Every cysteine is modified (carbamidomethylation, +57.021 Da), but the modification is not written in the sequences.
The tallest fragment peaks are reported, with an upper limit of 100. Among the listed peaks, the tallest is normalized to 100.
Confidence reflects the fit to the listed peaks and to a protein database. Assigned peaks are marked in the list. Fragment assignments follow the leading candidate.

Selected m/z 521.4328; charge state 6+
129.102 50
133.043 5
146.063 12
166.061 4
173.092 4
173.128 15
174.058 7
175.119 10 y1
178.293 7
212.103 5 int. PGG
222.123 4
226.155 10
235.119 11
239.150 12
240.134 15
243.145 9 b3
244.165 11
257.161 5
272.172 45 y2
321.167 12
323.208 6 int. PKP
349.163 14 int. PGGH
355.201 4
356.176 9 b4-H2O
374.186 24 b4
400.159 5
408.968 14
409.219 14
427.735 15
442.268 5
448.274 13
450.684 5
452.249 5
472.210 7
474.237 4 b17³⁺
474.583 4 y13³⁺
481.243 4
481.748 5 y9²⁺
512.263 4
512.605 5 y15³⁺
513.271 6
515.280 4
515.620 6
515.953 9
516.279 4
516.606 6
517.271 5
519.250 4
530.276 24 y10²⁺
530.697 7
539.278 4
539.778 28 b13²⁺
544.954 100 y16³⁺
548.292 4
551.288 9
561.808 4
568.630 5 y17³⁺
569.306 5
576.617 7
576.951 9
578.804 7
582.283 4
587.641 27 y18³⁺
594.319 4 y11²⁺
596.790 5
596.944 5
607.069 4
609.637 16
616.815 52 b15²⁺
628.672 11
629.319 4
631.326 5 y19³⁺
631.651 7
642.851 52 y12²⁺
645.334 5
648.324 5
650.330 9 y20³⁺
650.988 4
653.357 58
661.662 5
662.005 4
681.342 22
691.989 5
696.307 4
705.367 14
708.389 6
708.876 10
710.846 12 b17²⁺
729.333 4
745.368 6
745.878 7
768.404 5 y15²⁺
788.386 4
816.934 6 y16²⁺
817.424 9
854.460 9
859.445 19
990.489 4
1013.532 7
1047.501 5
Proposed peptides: {"GGKMPGGPKPGGGPGMGAPGGHPKPPHRGGGEPR": 0.90}
Monoisotopic mass: 3122.5515 Da
Intensity explained: 42%
Bond coverage: 16 of 33
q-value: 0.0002
Taxon: Mus musculus
Precursor neutral mass: 3122.553 Da

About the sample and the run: Organism: Mus musculus. Sample details: material: chromatoid body from testis; genotype: control (Smg6 floxed, Ngn3-Cre negative); extract: DDX4 immunoprecipitation (chromatoid body isolation). Digest: trypsin. MS2 spectra: HCD, acquired on LTQ Orbitrap Elite.